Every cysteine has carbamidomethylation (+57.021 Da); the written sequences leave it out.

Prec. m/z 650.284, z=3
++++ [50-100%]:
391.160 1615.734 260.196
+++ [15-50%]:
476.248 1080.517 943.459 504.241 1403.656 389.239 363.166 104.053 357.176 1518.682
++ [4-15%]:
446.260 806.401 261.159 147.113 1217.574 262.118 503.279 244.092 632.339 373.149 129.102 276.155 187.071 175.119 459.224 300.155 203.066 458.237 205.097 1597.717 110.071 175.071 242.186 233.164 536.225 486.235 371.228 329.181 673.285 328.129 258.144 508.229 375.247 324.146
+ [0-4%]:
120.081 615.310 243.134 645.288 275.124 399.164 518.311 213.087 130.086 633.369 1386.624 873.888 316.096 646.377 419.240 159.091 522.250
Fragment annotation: y1+ = 175.119; y3+ = 419.240; y4+ = 518.311; y6+ = 806.401; y7+ = 943.459; y8+ = 1080.517; y9+ = 1217.574; y10+ = 1403.656; y11+ = 1518.682; y12+ = 1615.734; y13++ = 873.888; b2+ = 203.066; y10-NH3+ = 1386.624; y12-H2O+ = 1597.717; b3-H2O+ = 316.096; a2+ = 175.071; int PDW = 399.164; int PDWH = 536.225; int PDWHH = 673.285; immonium M = 104.053; immonium H = 110.071; immonium W = 159.091
Assignment: DSMPDWHHHCQVIMR
Certainty: confident
Chemical formula: C82H121N27O23S3 | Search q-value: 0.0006

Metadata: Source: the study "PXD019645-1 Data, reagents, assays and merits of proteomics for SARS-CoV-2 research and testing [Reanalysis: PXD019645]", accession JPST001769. The peptides come from proteins digested with trypsin. Spectrometer: Orbitrap Fusion Lumos.